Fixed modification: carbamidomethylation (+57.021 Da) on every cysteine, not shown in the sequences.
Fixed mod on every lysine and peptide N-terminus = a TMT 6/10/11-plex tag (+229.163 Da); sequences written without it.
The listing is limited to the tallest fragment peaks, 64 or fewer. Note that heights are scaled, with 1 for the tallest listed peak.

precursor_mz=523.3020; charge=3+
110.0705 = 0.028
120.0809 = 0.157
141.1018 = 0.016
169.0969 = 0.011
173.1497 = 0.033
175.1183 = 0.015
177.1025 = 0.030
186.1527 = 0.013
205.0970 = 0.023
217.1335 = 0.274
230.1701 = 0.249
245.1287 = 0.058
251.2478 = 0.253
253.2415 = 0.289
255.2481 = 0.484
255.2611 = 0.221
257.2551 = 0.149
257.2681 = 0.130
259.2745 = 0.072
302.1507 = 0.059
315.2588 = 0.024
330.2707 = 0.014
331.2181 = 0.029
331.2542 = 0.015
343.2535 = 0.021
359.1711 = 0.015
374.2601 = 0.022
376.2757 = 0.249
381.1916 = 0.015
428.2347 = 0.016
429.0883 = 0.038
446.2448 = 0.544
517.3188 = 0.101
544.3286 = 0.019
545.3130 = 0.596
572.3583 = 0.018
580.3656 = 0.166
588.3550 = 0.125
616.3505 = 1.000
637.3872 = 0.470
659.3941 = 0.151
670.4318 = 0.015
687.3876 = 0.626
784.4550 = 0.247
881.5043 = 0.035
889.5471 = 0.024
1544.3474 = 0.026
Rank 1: TDVAAPFGGFK (confidence 0.99)
Modified residues: only the fixed ones; Organism: Cyprinodon variegatus; Residues whose order the peaks leave open: P6-F7, G9-F10
Identified fragments:
m/z 376.2757: y(1)
m/z 580.3656: y(3)
m/z 637.3872: y(4)
m/z 881.5043: y(6)
m/z 331.2181: b(1)
m/z 446.2448: b(2)
m/z 545.3130: b(3)
m/z 616.3505: b(4)
m/z 687.3876: b(5)
m/z 428.2347: b(2)-H2O
m/z 517.3188: a(3)
m/z 588.3550: a(4)
m/z 659.3941: a(5)
m/z 141.1018: internal AP-CO
m/z 169.0969: internal AP
m/z 177.1025: internal FG-CO
m/z 205.0970: internal FG
m/z 217.1335: internal PF-CO
m/z 245.1287: internal PF
m/z 302.1507: internal PFG
m/z 359.1711: internal PFGG
m/z 120.0809: imm F
m/z 230.1701: intact tag

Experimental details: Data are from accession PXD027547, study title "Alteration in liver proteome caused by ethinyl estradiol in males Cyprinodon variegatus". The biological material was derived from Cyprinodon variegatus. Sample details: run type: fraction series; material: liver; sex: male; TMT mix: 5 ethinyl estradiol 100 ng/L pools and 5 solvent control (DMSO) pools; time: 7 days exposure. The protease here was trypsin. The measurements were made on LTQ Orbitrap Elite.